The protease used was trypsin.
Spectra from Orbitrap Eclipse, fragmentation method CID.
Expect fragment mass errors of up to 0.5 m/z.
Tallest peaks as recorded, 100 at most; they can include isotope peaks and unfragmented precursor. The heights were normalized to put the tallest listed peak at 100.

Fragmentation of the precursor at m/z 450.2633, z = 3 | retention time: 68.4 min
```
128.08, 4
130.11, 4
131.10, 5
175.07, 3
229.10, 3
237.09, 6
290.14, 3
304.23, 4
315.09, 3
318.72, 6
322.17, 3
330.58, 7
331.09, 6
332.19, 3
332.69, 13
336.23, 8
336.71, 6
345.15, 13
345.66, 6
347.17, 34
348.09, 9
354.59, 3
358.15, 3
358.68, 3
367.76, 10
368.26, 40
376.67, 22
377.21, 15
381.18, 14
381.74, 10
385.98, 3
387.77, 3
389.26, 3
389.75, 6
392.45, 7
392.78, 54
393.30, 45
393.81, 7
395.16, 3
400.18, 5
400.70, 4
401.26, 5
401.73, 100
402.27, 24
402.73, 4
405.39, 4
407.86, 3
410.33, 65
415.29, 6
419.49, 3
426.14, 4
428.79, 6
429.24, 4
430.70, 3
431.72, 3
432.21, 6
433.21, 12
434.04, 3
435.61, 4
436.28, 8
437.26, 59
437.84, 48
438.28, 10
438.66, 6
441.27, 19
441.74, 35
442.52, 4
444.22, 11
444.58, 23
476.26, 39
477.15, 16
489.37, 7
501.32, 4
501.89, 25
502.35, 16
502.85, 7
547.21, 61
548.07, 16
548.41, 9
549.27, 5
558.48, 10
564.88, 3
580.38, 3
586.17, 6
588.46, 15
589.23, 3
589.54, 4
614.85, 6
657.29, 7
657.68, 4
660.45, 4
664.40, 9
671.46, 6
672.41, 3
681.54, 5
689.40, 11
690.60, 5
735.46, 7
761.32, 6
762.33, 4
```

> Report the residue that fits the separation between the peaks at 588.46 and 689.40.
The distance between the peaks is 100.94, which fits the residue mass of threonine (T), 101.05.

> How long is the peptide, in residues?
A total of 10 residues.

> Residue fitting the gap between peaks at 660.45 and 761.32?
Spacing 100.87 -> threonine (T), residue mass 101.05.

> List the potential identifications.
[TMTpro]-AIVTLAEGDR
Match probability: 0.99

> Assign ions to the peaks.
175.07 → y1
290.14 → y2
347.17 → y3
381.18 → y7 2+
392.78 → b5-H2O 2+
401.73 → b5 2+
437.26 → b6 2+
444.58 → precursor-H2O 3+
476.26 → y4
477.15 → y4 isotope
489.37 → b2
501.89 → b7 2+
547.21 → y5
548.07 → y5 isotope
588.46 → b3
660.45 → y6
689.40 → b4
690.60 → b4 isotope
761.32 → y7
762.33 → y7 isotope